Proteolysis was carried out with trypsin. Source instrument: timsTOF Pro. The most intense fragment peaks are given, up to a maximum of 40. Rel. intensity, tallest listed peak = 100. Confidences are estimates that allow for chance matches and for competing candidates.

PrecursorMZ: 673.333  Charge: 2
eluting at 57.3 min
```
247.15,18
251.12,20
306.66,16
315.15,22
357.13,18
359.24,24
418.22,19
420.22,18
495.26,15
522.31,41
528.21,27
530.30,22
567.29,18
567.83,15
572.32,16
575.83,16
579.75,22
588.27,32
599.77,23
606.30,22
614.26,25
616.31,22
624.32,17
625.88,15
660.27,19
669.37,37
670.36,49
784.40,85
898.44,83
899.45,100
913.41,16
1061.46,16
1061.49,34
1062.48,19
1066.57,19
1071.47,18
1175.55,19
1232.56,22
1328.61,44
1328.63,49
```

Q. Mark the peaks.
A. y(3) +IAR 359.24 | y(4) +Y 522.31 | y(5) +F 669.37 | y(6) +D 784.40 | y(7) +N 898.44 | y(8) +Y 1061.49 | y(9) +N 1175.55 | y(9)^2+ 588.27 | y(10) +G 1232.56 | b(6)-17 660.27 | internal-FYIA 495.26

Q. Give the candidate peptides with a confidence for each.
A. LGNYNDFYIAR
Probability correct: 99%

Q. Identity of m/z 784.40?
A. Peak m/z 784.40 -> y(6): the last 6 residues (DFYIAR), charge 1+.